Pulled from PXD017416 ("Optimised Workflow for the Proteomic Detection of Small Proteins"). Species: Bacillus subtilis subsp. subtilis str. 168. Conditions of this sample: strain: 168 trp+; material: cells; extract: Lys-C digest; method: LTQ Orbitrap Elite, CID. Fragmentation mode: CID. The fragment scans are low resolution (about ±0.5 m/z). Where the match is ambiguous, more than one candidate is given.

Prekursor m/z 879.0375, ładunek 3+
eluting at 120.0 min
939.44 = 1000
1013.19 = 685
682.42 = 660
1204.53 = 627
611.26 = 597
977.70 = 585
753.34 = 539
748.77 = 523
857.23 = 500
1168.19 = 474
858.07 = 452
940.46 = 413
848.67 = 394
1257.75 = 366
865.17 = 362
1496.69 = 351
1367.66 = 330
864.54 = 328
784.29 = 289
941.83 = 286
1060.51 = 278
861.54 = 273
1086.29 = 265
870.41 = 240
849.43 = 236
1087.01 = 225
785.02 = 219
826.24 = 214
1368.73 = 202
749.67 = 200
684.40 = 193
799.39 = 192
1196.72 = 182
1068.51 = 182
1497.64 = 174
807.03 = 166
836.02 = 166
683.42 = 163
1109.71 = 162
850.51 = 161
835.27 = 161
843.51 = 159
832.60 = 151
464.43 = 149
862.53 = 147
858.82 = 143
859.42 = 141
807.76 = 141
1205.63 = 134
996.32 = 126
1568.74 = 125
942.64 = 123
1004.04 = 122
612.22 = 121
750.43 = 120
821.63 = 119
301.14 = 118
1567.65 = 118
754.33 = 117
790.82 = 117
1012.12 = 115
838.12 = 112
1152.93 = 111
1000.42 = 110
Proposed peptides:
1. [+43.0058]-EAMDEIGHDYYEAEGEAAFYGPK, 35%
Precursor neutral mass: 2634.091 Da
Annotation: y3 301.14 | y4 464.43 | y5 611.26 | y6 682.42 | y7 753.34 | y9 939.44 | y10 1068.51 | b10 1204.53 | b11 1367.66 | b11 2+ 684.40 | b12 1496.69 | b12 2+ 748.77 | b13 1567.65 | b13 2+ 784.29 | b14 2+ 848.67 | b16 2+ 941.83 | b17 2+ 977.70 | b18 2+ 1013.19 | b19 2+ 1086.29 | b20 2+ 1168.19 | b18-H2O 2+ 1004.04 | y21 2+ or b21 2+ 1196.72 | y5 isotope 612.22 | y6 isotope 683.42 | y7 isotope 754.33 | y9 isotope 940.46 | b10 isotope 1205.63 | b11 isotope 1368.73 | b12 isotope 1497.64 | b13 isotope 1568.74